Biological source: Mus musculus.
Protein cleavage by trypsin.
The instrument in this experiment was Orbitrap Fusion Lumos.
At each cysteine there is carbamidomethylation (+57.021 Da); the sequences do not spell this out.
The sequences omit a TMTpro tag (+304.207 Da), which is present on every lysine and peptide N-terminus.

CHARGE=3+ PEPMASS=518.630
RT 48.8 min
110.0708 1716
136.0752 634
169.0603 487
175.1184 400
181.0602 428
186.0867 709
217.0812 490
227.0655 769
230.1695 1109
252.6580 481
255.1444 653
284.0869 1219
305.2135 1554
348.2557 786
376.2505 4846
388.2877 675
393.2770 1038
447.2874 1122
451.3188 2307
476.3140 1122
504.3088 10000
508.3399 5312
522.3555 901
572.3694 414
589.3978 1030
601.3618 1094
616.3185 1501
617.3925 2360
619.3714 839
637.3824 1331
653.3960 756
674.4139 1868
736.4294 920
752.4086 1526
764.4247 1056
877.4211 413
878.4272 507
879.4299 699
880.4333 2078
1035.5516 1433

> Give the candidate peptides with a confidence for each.
AQLGQDEGK
Certainty: 99%
Lower-ranked matches: none found

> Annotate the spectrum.
504.31  b2
508.34  y2
376.25  b1
617.39  b3
451.32  y1
674.41  b4
305.21  whole tag
752.41  y4
637.38  y3
476.31  a2
589.40  a3
619.37  y3-H2O
348.26  a1
186.09  int GQ

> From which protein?
Histidine--tRNA ligase, cytoplasmic (Hars1, Q61035), residues 43 to 51.